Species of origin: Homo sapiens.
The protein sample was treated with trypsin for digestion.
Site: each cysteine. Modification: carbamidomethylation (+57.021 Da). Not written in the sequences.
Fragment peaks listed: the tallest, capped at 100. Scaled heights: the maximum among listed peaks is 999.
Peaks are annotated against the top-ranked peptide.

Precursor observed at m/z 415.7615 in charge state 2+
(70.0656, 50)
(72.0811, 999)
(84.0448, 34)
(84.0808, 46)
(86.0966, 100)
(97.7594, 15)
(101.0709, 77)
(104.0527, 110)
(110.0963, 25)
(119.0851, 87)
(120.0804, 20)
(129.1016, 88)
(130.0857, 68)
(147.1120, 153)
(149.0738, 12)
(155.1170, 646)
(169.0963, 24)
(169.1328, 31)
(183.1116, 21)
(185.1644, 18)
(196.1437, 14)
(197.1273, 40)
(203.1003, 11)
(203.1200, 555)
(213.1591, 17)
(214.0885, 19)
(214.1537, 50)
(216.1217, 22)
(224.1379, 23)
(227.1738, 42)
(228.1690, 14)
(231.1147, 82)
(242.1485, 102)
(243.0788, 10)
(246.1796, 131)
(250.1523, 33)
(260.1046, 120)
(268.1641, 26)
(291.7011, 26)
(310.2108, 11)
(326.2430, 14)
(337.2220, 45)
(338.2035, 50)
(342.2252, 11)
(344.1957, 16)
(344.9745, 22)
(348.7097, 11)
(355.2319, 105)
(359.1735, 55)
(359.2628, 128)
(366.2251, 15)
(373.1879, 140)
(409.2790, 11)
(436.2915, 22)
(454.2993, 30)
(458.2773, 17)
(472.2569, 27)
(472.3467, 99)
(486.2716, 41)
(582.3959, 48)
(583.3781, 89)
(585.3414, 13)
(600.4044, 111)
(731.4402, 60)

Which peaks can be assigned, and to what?
ion	m/z
y1 +K	147.1120
y2 +V	246.1796
y3 +I	359.2628
y4 +I	472.3467
y5 +Q	600.4044
y6 +M	731.4402
y6(2+)	366.2251
b2 +VM	231.1147
b3 +Q	359.1735
b4 +I	472.2569
b5 +I	585.3414
y1-18	129.1016
y1-17	130.0857
y2-18	228.1690
y5-17	583.3781
a2	203.1200
internal IV-28	185.1644
internal IV	213.1591
internal QI-28	214.1537
internal II	227.1738
internal QI	242.1485
internal MQ	260.1046
internal IIV	326.2430
internal QII	355.2319
internal MQI	373.1879
internal QIIV	454.2993
internal MQII	486.2716
imm V	72.0811
imm Q-17	84.0448
imm K-17	84.0808
imm L/I	86.0966
imm Q	101.0709
imm M	104.0527

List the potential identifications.
- VMQIIVK: 0.99

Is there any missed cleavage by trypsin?
Zero.